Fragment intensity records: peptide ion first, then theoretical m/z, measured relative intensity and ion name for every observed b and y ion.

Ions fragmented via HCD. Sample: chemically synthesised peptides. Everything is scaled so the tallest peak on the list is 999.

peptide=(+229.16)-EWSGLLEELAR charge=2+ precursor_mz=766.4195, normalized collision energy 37
<peaks>
(175.119, 569) = y1+
(246.156, 70) = y2+
(488.283, 340) = y4+
(545.292, 230) = b2+
(617.325, 80) = y5+
(632.324, 140) = b3+
(689.346, 260) = b4+
(730.409, 100) = y6+
(802.430, 639) = b5+
(843.493, 50) = y7+
(900.515, 200) = y8+
(915.514, 340) = b6+
(987.547, 360) = y9+
(1044.556, 380) = b7+
(1173.626, 999) = y10+
(1286.683, 110) = b9+
(1357.720, 140) = b10+
</peaks>

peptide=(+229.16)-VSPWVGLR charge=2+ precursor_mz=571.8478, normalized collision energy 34
<peaks>
(175.119, 999) = y1+
(288.203, 40) = y2+
(329.239, 739) = b1+
(345.224, 100) = y3+
(364.216, 10) = y6++
(416.271, 490) = b2+
(444.293, 50) = y4+
(513.323, 20) = b3+
(630.372, 20) = y5+
(699.403, 350) = b4+
(727.425, 250) = y6+
(798.471, 240) = b5+
(814.457, 460) = y7+
(855.493, 290) = b6+
(968.577, 150) = b7+
</peaks>

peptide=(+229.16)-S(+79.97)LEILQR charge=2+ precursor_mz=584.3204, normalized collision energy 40
<peaks>
(175.119, 999) = y1+
(303.178, 180) = y2+
(397.169, 170) = b1+
(416.262, 180) = y3+
(529.346, 440) = y4+
(639.295, 310) = b3+
(658.388, 130) = y5+
(752.379, 240) = b4+
(771.472, 170) = y6+
</peaks>

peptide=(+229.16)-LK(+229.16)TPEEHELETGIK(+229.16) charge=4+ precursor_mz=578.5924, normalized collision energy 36
<peaks>
(343.254, 10) = b1+
(376.276, 290) = y1+
(401.284, 40) = b3++
(431.924, 519) = b7+++
(474.938, 549) = b8+++
(489.360, 110) = y2+
(512.633, 140) = b9+++
(514.331, 230) = b5++
(546.381, 350) = y3+
(555.647, 150) = b10+++
(578.332, 669) = y8++
(578.853, 999) = b6++
(589.329, 20) = b11+++
(608.337, 10) = b12+++
(647.429, 350) = y4+
(711.903, 240) = b8++
(776.472, 210) = y5+
(832.967, 40) = b10++
(889.556, 100) = y6+
(1018.598, 10) = y7+
(1156.698, 10) = b6+
</peaks>